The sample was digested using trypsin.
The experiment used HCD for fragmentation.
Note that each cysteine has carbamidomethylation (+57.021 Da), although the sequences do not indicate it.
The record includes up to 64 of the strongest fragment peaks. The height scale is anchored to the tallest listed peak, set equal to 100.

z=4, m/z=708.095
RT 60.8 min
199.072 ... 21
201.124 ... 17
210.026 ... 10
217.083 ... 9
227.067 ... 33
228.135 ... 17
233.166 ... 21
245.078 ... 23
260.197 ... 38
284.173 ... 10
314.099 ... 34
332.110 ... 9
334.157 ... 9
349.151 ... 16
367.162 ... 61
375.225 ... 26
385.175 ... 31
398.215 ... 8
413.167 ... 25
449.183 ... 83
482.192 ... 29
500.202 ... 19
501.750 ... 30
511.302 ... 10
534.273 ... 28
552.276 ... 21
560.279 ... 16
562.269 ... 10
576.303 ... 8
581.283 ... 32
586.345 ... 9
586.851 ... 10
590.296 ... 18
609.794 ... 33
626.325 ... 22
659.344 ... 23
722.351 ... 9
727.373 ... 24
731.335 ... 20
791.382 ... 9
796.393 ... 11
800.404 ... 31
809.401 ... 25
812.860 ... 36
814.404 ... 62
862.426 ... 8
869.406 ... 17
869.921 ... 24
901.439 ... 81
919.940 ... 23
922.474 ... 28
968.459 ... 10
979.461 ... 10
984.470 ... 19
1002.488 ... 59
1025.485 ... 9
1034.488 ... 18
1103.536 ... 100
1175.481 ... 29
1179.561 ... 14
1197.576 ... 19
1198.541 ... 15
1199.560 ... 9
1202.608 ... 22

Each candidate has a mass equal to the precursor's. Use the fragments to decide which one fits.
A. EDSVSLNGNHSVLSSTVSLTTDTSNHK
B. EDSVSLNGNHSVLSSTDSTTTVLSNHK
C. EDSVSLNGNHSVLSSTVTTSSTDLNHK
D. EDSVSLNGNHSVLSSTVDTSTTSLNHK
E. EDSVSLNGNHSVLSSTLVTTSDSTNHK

The answer is C. The b and y ions that match come to 9 for A, 7 for B, 16 for C, 10 for D and 7 for E.

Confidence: high, 99%
Peak labels:
201.124,internal SL
217.083,a2
227.067,b2-H2O
228.135,internal LN
245.078,b2
284.173,y2
314.099,b3-H2O
332.110,b3
398.215,y3
413.167,b4-H2O
500.202,b5-H2O
501.750,y9 2+
511.302,y4
552.276,y10 2+
626.325,y5
727.373,y6
796.393,y7-H2O
800.404,y23 3+
814.404,y7
862.426,y25 3+
901.439,y8
984.470,y9-H2O
1002.488,y9
1034.488,y20-NH3 2+
1103.536,y10
1202.608,y11